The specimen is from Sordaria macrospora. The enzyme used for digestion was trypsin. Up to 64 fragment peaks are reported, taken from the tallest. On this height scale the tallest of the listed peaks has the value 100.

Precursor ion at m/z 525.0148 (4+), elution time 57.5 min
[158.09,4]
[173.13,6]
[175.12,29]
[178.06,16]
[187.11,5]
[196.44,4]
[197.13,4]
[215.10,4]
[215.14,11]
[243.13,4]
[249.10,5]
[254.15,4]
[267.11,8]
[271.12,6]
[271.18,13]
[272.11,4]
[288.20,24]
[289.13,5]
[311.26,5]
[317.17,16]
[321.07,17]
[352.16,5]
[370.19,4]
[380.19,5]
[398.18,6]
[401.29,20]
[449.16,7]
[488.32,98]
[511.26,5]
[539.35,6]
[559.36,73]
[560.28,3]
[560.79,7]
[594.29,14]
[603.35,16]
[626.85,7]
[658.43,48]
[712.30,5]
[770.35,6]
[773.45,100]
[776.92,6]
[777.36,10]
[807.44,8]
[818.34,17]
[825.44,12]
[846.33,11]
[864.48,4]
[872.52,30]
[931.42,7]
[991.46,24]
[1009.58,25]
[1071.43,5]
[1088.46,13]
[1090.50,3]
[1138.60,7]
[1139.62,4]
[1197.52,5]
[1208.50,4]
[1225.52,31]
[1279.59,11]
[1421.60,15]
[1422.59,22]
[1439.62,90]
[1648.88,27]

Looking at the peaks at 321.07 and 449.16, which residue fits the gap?
A gap of 128.09 fits lysine (K), residue mass 128.09.

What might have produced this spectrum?
C[Carbamidomethyl]C[Carbamidomethyl]KPGGWIEHVDVASIIR (prob. 99%)

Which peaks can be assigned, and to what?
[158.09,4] y1-NH3
[173.13,6] n/a
[175.12,29] y1
[178.06,16] n/a
[187.11,5] int(VD-CO)
[196.44,4] n/a
[197.13,4] n/a
[215.10,4] int(VD)
[215.14,11] int(IE-CO)
[243.13,4] int(IE)
[249.10,5] int(EH-H2O)
[254.15,4] n/a
[267.11,8] int(EH)
[271.12,6] n/a
[271.18,13] y2-NH3
[272.11,4] n/a
[288.20,24] y2
[289.13,5] int(C[Carbamidomethyl]K)
[311.26,5] n/a
[317.17,16] n/a
[321.07,17] b2
[352.16,5] int(HVD)
[370.19,4] n/a
[380.19,5] int(IEH)
[398.18,6] int(PGGW)
[401.29,20] y3
[449.16,7] b3
[488.32,98] y4
[511.26,5] int(PGGWI)
[539.35,6] n/a
[559.36,73] y5
[560.28,3] n/a
[560.79,7] n/a
[594.29,14] n/a
[603.35,16] n/a
[626.85,7] n/a
[658.43,48] y6
[712.30,5] n/a
[770.35,6] n/a
[773.45,100] y7
[776.92,6] n/a
[777.36,10] n/a
[807.44,8] n/a
[818.34,17] a7
[825.44,12] n/a
[846.33,11] b7
[864.48,4] n/a
[872.52,30] y8
[931.42,7] n/a
[991.46,24] n/a
[1009.58,25] y9
[1071.43,5] b9-NH3
[1088.46,13] b9
[1090.50,3] n/a
[1138.60,7] n/a
[1139.62,4] n/a
[1197.52,5] n/a
[1208.50,4] b10-NH3
[1225.52,31] b10
[1279.59,11] n/a
[1421.60,15] b12-H2O
[1422.59,22] b12-NH3
[1439.62,90] b12
[1648.88,27] y15

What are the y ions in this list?
y1, y2, y3, y4, y5, y6, y7, y8, y9 and y15.

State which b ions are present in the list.
b2, b3, b7, b9, b10 and b12.

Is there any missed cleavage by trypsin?
None.